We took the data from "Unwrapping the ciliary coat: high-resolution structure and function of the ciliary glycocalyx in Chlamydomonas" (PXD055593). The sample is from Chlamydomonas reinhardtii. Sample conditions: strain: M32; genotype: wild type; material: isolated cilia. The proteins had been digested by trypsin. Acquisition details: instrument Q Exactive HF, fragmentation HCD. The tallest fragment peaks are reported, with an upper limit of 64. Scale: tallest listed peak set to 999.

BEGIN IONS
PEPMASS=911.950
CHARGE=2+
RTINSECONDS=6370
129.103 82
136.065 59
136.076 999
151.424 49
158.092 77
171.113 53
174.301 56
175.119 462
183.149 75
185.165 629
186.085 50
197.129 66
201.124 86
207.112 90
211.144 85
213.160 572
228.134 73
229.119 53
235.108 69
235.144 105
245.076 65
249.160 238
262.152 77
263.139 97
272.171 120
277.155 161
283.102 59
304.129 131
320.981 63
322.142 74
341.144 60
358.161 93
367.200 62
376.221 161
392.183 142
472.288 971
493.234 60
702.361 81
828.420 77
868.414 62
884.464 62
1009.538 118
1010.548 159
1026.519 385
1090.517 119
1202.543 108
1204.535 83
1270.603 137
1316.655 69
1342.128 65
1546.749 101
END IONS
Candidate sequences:
  IVYLDEPTTGM[+15.9949]DPISR, probability 0.90
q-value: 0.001 | Source protein: ABC transporter domain-containing protein (CHLRE_14g613950v5, A0A2K3CXF5) | Location: 671-686 | Organism: Chlamydomonas reinhardtii | Neutral mass: 1821.885 Da
Ions assigned: 136.076: Imm-Y | 158.092: y1-NH3 | 175.119: y1 | 183.149: internal PI-CO | 185.165: a2 | 201.124: internal IS | 211.144: internal PI | 213.160: b2 | 229.119: internal LD | 235.144: internal VY-CO | 245.076: internal DE | 249.160: internal YL-CO | 262.152: y2 | 263.139: internal VY | 277.155: internal YL | 358.161: internal LDE | 376.221: b3 | 392.183: internal YLD | 472.288: y4 | 828.420: y8-CH4SO | 1026.519: y10-CH4SO | 1090.517: y10 | 1202.543: y11-NH3